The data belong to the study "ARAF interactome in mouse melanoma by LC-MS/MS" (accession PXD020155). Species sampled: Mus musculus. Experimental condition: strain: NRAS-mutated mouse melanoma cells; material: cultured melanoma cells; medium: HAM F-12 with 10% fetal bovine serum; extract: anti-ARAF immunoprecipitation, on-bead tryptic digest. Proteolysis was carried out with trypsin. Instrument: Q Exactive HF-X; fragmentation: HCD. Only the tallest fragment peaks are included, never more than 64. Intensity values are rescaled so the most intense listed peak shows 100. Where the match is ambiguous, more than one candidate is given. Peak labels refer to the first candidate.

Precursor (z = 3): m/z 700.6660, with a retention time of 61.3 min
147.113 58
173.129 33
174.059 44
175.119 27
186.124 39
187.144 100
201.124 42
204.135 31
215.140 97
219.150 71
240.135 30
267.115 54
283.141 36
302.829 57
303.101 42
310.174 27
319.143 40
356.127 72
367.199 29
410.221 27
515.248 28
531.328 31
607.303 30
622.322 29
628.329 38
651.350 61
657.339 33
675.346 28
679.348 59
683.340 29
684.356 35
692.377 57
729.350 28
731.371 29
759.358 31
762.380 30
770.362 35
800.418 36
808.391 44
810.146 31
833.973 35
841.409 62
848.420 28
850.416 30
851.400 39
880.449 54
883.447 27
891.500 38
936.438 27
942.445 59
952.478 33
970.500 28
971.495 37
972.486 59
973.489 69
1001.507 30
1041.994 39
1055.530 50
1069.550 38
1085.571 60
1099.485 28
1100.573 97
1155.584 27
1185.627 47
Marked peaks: 175.119 is y1 +R; 607.303 is y5; 770.362 is y6 +Y; 841.409 is y7 +A; 942.445 is y8 +T; 1055.530 is y9 +L; 684.356 is y13²⁺; 174.059 is b1 +(ac)-M; 303.101 is b2 +E; 675.346 is y13-H2O²⁺
ID: (ac)-MEVEDSGGVVLTAYHSHAR - confident
PTMs: acetylation on the N-terminus; Elemental formula: C89H138N26O31S; Precursor error: +0.9 ppm; Explained intensity: 15%; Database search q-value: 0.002; Observed mass: 2098.976 Da; Residues whose order the peaks leave open: V3-S6, G7-V10, H15-A18